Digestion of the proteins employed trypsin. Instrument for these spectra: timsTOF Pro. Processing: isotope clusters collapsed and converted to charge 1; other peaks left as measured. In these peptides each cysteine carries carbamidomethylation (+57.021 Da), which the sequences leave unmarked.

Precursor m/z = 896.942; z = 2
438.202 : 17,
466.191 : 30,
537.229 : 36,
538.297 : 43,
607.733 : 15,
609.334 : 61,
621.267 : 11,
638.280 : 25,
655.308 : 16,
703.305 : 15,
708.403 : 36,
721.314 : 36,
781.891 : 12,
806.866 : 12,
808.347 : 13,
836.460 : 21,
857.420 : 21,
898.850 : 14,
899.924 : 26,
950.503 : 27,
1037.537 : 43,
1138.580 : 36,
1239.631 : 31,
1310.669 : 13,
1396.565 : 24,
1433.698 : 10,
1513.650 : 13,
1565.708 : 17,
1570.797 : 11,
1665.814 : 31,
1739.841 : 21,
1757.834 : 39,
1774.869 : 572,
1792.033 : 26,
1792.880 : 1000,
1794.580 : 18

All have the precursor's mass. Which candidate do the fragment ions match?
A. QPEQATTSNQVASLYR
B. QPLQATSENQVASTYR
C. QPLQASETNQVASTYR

Answer: A
The matched b and y ions number 10 for A, 1 for B and 1 for C.

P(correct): 0.99
Fragment ions: 1792.880 p, 609.334 y(5), 1037.537 y(9), 538.297 y(4), 1138.580 y(10), 708.403 y(6), 537.229 b(5)-NH3, 1239.631 y(11), 466.191 b(4)-NH3, 950.503 y(8), 638.280 b(6)-NH3, 836.460 y(7), 655.308 b(6), 1310.669 y(12)